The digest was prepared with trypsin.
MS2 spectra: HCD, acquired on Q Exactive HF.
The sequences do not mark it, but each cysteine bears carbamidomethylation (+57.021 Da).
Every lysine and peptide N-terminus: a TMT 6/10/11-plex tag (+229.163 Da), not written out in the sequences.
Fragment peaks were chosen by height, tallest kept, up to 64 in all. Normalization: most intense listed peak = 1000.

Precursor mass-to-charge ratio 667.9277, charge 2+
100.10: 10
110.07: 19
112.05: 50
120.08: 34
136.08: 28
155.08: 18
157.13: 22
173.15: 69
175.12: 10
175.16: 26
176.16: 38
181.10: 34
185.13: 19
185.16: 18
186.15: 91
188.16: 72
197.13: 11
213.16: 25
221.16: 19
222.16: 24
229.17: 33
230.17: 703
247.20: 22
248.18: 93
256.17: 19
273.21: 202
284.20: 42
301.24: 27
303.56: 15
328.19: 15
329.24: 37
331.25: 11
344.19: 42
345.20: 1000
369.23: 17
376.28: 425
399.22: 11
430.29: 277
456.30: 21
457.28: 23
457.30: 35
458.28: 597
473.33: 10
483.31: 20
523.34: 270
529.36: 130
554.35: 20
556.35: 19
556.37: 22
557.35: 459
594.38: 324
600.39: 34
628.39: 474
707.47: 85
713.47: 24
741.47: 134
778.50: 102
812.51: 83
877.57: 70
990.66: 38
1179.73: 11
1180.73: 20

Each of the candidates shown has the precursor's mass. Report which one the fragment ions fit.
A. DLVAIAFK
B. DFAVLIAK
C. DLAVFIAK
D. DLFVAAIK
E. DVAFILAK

A, sequence DLVAIAFK. Totals of matched b and y ions: 13 for A, 3 for B, 7 for C, 5 for D and 3 for E.

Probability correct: 99%
Peak identities:
ion	m/z
y1	376.28
y2	523.34
y3	594.38
y4	707.47
y5	778.50
y6	877.57
y7	990.66
b1	345.20
b2	458.28
b3	557.35
b4	628.39
b5	741.47
b6	812.51
a2	430.29
a3	529.36
a4	600.39
a5	713.47
internal AI-CO	157.13
internal AI	185.13
internal LV-CO	185.16
internal LV	213.16
internal AIA	256.17
internal LVA	284.20
immonium F	120.08
intact tag	230.17